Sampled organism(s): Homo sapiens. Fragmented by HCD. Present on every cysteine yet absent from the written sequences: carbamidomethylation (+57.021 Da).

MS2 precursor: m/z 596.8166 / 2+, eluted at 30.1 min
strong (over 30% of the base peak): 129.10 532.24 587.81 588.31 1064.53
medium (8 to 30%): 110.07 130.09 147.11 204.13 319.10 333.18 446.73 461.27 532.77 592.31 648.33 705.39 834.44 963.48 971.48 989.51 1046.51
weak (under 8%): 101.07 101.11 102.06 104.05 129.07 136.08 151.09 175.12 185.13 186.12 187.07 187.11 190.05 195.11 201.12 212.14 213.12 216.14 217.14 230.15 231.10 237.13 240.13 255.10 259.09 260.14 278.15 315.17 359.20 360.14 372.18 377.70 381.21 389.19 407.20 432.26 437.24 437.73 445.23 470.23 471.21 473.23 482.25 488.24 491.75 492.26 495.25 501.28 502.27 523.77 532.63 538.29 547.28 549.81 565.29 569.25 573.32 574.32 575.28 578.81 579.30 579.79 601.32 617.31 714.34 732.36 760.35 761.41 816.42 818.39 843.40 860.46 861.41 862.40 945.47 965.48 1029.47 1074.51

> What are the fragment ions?
101.11 a1, 102.06 imm. E, 104.05 imm. M, 129.10 y1-H2O, 130.09 y1-NH3, 147.11 y1, 186.12 y2-H2O, 187.07 internal EG, 187.11 y2-NH3, 204.13 y2, 212.14 b2-H2O, 213.12 b2-NH3, 230.15 b2, 231.10 internal TE, 259.09 internal EE, 260.14 internal MK, 315.17 y3-H2O, 333.18 y3, 359.20 b3, 360.14 internal TEE, 372.18 internal EEI, 389.19 internal MKE, 461.27 y4, 470.23 b4-H2O, 471.21 b4-NH3, 482.25 y8++, 488.24 b4, 495.25 b8++, 502.27 internal EIMK, 523.77 b9++, 532.77 y9++, 573.32 a5, 575.28 y5-NH3, 587.81 parent-H2O++, 588.31 parent-NH3++, 592.31 y5, 601.32 b5, 705.39 y6, 714.34 b6-H2O, 732.36 b6, 816.42 y7-H2O, 834.44 y7, 860.46 b7, 945.47 y8-H2O, 963.48 y8, 971.48 b8-H2O, 989.51 b8, 1046.51 b9, 1064.53 y9

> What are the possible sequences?
KTEEIMKEGK (99%)

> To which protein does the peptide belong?
Acyl-coenzyme A diphosphatase NUDT19 (NUDT19, A8MXV4), residues 328 to 337.

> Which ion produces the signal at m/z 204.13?
Ion y2 is the peak at m/z 204.13: the last 2 residues (GK), charge 1+.

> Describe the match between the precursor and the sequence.
The computed m/z is 596.8157; the error is therefore +1.4 ppm.

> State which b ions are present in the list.
b2, b3, b4, b5, b6, b7, b8 and b9.